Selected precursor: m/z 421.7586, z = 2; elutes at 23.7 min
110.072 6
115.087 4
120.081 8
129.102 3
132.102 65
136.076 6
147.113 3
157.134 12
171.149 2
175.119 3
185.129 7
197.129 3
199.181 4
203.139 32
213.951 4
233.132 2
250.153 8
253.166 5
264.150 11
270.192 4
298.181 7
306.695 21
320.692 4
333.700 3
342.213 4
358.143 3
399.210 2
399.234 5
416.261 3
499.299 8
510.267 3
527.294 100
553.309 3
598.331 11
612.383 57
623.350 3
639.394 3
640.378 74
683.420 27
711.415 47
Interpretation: LREQIAL
Match confidence: 0.98
Calculated monoisotopic mass: 841.5022 Da
Matched intensity: 78%
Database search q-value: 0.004
Order taken from the database: L1-R2
Interpreted peaks:
110.072 6 n/a
115.087 4 n/a
120.081 8 n/a
129.102 3 n/a
132.102 65 y1
136.076 6 n/a
147.113 3 n/a
157.134 12 n/a
171.149 2 n/a
175.119 3 n/a
185.129 7 y2-H2O
197.129 3 n/a
199.181 4 n/a
203.139 32 y2
213.951 4 n/a
233.132 2 n/a
250.153 8 n/a
253.166 5 b2-NH3
264.150 11 b4^2+
270.192 4 b2
298.181 7 n/a
306.695 21 n/a
320.692 4 b5^2+
333.700 3 n/a
342.213 4 n/a
358.143 3 n/a
399.210 2 n/a
399.234 5 b3
416.261 3 n/a
499.299 8 a4
510.267 3 b4-NH3
527.294 100 b4
553.309 3 n/a
598.331 11 n/a
612.383 57 a5
623.350 3 b5-NH3
639.394 3 n/a
640.378 74 b5
683.420 27 a6
711.415 47 b6

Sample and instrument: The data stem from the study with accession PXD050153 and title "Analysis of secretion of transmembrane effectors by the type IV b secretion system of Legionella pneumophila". The sample is from Legionella pneumophila. The digestion used trypsin. Precursors were fragmented using HCD; instrument: Q Exactive.